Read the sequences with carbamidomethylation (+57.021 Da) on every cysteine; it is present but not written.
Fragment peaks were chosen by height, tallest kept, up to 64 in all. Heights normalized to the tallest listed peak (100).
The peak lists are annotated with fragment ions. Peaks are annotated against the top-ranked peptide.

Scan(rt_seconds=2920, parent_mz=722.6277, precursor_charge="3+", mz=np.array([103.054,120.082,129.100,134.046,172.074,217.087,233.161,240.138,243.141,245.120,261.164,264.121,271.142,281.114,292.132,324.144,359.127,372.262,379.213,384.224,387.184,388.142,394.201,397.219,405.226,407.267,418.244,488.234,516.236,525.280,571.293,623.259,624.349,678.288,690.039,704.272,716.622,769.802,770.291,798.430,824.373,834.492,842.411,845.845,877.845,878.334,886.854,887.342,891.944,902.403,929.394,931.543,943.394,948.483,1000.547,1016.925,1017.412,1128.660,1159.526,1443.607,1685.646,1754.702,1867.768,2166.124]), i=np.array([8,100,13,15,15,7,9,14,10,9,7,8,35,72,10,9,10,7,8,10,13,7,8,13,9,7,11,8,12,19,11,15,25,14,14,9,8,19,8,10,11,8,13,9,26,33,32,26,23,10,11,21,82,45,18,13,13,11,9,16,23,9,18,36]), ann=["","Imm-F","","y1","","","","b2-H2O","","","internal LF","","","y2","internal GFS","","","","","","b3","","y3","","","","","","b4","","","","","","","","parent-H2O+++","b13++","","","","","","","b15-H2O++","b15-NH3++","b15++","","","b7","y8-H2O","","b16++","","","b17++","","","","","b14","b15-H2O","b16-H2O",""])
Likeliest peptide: KEEEKEESDDDM[+15.9949]GFSLFD
Estimated confidence: good, 90%
Elemental formula: C90H132N20O40S; Theoretical neutral mass: 2164.8630 Da; Mass error: -0.8 ppm; Backbone bonds with an ion: 8 of 17; Residues the ladder does not order: K1-E3, K5-E7, S8-G13

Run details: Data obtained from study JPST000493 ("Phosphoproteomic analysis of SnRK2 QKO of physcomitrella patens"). The sample: organism: Physcomitrella patens. Cleavage enzyme: trypsin. The instrument used was TripleTOF 5600.